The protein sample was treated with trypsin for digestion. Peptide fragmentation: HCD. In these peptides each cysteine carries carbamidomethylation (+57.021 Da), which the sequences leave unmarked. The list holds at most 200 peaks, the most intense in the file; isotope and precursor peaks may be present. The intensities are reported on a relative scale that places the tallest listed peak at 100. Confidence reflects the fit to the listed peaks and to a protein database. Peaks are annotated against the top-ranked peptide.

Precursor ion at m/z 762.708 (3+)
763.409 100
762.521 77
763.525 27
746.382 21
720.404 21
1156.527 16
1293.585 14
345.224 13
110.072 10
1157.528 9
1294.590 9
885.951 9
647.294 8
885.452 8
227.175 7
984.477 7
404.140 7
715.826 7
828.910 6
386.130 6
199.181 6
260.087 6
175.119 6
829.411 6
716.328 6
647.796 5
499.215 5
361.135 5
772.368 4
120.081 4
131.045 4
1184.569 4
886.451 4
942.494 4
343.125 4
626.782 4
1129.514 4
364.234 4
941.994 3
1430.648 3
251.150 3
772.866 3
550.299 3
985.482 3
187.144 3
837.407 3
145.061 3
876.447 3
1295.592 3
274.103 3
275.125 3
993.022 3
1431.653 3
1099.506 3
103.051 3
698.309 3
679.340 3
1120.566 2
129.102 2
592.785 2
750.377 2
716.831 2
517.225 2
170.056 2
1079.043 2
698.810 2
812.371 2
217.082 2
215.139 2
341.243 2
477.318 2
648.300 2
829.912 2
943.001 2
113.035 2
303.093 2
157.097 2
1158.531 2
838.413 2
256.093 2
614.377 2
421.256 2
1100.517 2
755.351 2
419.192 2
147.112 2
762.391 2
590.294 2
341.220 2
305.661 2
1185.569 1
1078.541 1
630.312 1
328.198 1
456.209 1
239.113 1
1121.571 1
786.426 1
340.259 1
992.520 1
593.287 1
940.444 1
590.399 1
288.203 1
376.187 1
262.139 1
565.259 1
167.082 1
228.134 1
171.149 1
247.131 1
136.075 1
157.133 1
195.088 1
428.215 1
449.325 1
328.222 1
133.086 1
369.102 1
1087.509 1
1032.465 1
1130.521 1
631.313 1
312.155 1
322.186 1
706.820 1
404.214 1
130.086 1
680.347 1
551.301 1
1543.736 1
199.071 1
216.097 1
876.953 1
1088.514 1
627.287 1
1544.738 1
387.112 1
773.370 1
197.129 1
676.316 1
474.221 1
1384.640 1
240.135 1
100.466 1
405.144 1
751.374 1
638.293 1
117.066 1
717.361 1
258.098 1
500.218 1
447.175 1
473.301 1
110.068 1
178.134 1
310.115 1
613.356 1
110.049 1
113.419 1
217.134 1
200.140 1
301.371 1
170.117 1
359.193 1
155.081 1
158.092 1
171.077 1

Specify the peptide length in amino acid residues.
20 residues in total.

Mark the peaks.
- 103.051: a1
- 110.072: imm. H
- 120.081: imm. F
- 131.045: b1
- 158.092: y1-NH3
- 170.056: b2-H2O
- 175.119: y1
- 187.144: int TL-CO
- 195.088: int HG
- 197.129: int TL-H2O
- 199.071: int DT-H2O
- 199.181: int LL-CO
- 215.139: int TL
- 217.082: int DT
- 227.175: int LL
- 247.131: int HH-CO
- 251.150: int LH
- 256.093: int GDT-H2O
- 274.103: int GDT
- 275.125: int HH
- 303.093: b3
- 310.115: int HGD
- 322.186: y2
- 328.222: int TLL
- 340.259: int LLL
- 364.234: int LLH
- 376.187: int EVF
- 386.130: b4-H2O
- 404.140: b4
- 405.144: b4 isotope
- 421.256: y3
- 447.175: int HHGD
- 477.318: int LLLH
- 499.215: b5-H2O
- 500.218: b5-H2O isotope
- 517.225: b5
- 550.299: y4
- 551.301: y4 isotope
- 630.312: b6
- 631.313: b6 isotope
- 638.293: y11-H2O 2+
- 647.294: y11 2+
- 647.796: y11 2+ isotope
- 648.300: y11 2+ 2nd isotope
- 679.340: y5
- 680.347: y5 isotope
- 706.820: y12-H2O 2+
- 715.826: y12 2+
- 716.328: y12 2+ isotope
- 716.831: y12 2+ 2nd isotope
- 750.377: y6
- 751.374: y6 isotope
- 772.368: y13 2+
- 772.866: y13 2+ isotope
- 773.370: y13 2+ 2nd isotope
- 828.910: y14 2+
- 829.411: y14 2+ isotope
- 829.912: y14 2+ 2nd isotope
- 837.407: y7
- 838.413: y7 isotope
- 876.447: y15-H2O 2+
- 876.953: y15-H2O 2+ isotope
- 885.452: y15 2+
- 885.951: y15 2+ isotope
- 886.451: y15 2+ 2nd isotope
- 941.994: y16 2+
- 942.494: y16 2+ isotope
- 943.001: y16 2+ 2nd isotope
- 984.477: y8
- 985.482: y8 isotope
- 992.520: y17 2+
- 1078.541: y19 2+
- 1079.043: y19 2+ isotope
- 1099.506: y9
- 1100.517: y9 isotope
- 1156.527: y10
- 1157.528: y10 isotope
- 1158.531: y10 2nd isotope
- 1293.585: y11
- 1294.590: y11 isotope
- 1295.592: y11 2nd isotope
- 1430.648: y12
- 1431.653: y12 isotope
- 1543.736: y13
- 1544.738: y13 isotope

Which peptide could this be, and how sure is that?
[+43.0058]-SGDTLLLLHHGDFSAEEVFR, 85%